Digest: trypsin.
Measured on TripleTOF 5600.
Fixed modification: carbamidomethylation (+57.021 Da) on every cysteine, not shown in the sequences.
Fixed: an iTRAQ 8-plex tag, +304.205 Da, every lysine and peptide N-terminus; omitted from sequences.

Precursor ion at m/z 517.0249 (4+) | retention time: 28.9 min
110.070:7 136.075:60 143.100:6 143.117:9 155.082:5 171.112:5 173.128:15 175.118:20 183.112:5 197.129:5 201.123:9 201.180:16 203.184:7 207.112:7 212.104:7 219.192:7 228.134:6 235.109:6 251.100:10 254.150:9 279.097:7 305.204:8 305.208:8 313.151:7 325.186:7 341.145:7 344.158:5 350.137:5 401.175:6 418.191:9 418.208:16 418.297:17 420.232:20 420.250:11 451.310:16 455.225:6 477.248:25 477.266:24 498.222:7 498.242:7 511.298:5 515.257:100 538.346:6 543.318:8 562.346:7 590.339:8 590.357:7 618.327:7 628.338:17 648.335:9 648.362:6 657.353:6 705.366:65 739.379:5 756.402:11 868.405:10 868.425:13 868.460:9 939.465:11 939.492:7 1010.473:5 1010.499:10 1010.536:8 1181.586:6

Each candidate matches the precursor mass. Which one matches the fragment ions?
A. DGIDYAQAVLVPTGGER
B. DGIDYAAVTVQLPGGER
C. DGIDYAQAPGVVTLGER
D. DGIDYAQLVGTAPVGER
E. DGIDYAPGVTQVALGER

Answer: B
Match counts for b and y ions: 8 for A, 12 for B, 7 for C, 8 for D and 7 for E.

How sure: high, 99%
Peak assignments:
- y5, 515.257
- b4, 705.366
- imm(Y), 136.075
- b2, 477.266
- b1, 420.232
- y1, 175.118
- y6, 628.338
- y4, 418.208
- int(VT-CO), 173.128
- b5, 868.425
- y7, 756.402
- b6, 939.465
- b7, 1010.499
- int(DY-CO), 251.100
- int(GI-CO), 143.117
- int(VT), 201.123
- b3, 590.339
- int(PGGE), 341.145
- y9-NH3, 939.492
- int(LPGG), 325.186
- y5-NH3, 498.222
- int(PGG), 212.104
- int(DY), 279.097
- a3, 562.346
- y4-NH3, 401.175
- int(VQ), 228.134
- int(VT-H2O), 183.112
- int(GI), 171.112
- y3-NH3, 344.158
- int(PG), 155.082
- y7-NH3, 739.379